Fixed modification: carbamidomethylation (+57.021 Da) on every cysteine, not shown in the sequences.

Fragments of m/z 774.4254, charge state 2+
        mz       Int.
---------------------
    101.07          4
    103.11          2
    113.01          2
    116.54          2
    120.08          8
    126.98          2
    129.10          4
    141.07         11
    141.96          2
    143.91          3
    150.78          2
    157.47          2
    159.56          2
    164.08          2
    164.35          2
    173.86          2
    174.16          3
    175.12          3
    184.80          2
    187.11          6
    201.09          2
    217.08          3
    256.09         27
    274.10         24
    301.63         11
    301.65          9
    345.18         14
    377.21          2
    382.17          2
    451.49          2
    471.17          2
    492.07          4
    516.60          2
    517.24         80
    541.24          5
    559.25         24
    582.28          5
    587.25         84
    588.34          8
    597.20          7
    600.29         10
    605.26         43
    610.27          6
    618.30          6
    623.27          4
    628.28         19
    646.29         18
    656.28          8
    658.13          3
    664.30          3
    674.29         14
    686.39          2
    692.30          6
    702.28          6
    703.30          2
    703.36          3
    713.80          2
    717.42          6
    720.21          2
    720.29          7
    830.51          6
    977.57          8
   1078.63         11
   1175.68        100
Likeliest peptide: GTDVPTFINILTTR, 0.99
Modified residues: none
Calculated monoisotopic mass: 1546.8355 Da
Mass error: +0.5 ppm
Cleavages seen: 8 of 13
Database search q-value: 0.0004
Stretches of unproven order: G1-D3, N9-L11
Ions assigned:
175.12 → y1 +R
377.21 → y3 +TT
717.42 → y6 +NIL
830.51 → y7 +I
977.57 → y8 +F
1078.63 → y9 +T
1175.68 → y10 +P
588.34 → y10^2
274.10 → b3 +GTD
686.39 → y12-18^2
141.07 → b2-18
256.09 → b3-18
120.08 → imm(F)

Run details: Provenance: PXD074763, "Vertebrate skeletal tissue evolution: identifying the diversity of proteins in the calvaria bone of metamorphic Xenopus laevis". The sample originates from Xenopus laevis. Conditions of this sample: material: calvaria bone (frontoparietal); time: stage NF60 (metamorphic tadpole). The protease used was trypsin. MS/MS acquired on Q Exactive HF-X. The peak lists were processed by MaxQuant, which moves fragments of known charge to their 1+ m/z.